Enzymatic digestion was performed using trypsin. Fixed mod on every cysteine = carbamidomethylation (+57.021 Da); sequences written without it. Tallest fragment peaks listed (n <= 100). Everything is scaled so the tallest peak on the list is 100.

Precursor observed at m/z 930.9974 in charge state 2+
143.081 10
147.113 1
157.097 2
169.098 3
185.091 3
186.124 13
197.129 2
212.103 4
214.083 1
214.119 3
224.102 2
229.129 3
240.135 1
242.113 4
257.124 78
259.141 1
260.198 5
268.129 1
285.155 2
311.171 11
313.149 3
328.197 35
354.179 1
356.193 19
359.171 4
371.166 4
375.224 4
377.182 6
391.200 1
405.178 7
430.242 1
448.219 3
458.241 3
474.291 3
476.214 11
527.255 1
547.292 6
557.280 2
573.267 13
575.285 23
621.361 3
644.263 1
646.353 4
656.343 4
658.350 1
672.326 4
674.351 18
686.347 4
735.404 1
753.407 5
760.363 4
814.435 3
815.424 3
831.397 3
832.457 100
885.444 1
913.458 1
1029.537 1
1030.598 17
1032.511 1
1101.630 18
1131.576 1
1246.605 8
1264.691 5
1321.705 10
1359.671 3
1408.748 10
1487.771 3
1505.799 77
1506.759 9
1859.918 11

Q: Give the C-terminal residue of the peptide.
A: The residue is lysine (K).

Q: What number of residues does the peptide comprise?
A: Residues: 18.

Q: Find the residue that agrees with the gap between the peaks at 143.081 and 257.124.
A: The distance between the peaks is 114.043, which fits the residue mass of asparagine (N), 114.043.

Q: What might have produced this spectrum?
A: {"AANVPSGYAVVPNFVDLK": "near certain"}

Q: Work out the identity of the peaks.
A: 143.081 -> b2; 147.113 -> y1; 157.097 -> internal PS-CO; 185.091 -> internal PS; 186.124 -> internal NV-CO; 197.129 -> internal VP; 212.103 -> internal PN; 214.119 -> internal NV; 224.102 -> internal PSG-H2O; 229.129 -> a3; 242.113 -> internal PSG; 257.124 -> b3; 260.198 -> y2; 285.155 -> internal ANV; 311.171 -> internal NVP; 328.197 -> a4; 356.193 -> b4; 359.171 -> internal PNF; 375.224 -> y3; 391.200 -> internal GYAV; 405.178 -> internal PSGY; 458.241 -> internal VPNF; 474.291 -> y4; 476.214 -> internal NFVD; 573.267 -> internal PNFVD; 575.285 -> internal PSGYAV; 621.361 -> y5; 686.347 -> internal PNFVDL; 735.404 -> y6; 753.407 -> y14^2; 760.363 -> b8; 815.424 -> y7-NH3; 831.397 -> b9; 832.457 -> y7; 1029.537 -> b11; 1030.598 -> y9; 1101.630 -> y10; 1264.691 -> y11; 1321.705 -> y12; 1408.748 -> y13; 1505.799 -> y14

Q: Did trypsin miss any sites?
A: No site was missed.

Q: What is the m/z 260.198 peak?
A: It is y2 at m/z 260.198: the last 2 residues (LK), charge 1+.